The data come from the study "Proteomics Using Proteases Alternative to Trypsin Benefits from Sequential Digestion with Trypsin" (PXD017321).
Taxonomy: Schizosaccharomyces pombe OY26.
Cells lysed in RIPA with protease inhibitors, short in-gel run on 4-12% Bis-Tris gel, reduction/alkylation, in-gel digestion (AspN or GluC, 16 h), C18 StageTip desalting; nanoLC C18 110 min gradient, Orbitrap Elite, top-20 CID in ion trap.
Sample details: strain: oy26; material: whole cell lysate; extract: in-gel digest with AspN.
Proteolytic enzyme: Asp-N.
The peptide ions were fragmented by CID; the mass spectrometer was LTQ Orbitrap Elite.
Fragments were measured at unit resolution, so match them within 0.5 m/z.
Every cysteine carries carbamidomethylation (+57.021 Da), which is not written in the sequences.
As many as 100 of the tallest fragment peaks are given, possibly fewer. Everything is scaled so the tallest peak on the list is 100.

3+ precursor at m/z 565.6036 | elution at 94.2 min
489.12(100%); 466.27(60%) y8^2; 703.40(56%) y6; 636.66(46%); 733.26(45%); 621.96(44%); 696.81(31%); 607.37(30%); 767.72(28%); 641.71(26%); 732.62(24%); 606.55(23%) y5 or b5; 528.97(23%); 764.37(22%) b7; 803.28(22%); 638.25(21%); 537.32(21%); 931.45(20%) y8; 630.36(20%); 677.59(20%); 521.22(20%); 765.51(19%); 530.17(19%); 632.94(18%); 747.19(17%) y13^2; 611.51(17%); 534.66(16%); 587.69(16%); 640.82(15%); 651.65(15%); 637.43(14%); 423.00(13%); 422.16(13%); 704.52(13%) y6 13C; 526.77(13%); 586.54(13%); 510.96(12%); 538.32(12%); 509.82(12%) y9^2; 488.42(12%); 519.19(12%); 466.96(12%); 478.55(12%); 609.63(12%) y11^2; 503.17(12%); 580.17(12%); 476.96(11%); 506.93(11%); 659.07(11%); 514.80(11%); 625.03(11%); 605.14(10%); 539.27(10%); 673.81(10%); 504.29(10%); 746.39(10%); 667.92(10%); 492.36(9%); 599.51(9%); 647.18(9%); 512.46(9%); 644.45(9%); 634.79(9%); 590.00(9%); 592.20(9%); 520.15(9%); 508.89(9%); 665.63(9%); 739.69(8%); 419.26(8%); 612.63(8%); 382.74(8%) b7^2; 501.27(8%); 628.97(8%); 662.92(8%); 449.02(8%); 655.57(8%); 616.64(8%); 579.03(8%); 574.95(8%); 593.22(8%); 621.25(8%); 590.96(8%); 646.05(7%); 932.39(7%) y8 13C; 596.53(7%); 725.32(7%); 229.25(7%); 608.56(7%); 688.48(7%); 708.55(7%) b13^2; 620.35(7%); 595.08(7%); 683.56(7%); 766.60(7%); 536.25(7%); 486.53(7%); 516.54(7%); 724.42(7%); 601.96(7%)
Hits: {"DSFQQASPMPRLGNF": 0.99}
Modifications: none | Precursor error: +0.4 ppm | Matched intensity: 17% | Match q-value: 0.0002 | Source protein: Probable clathrin heavy chain (chc1, Q10161) | Residues: 1652-1666 | Taxon: Schizosaccharomyces pombe | Neutral mass: 1693.789 Da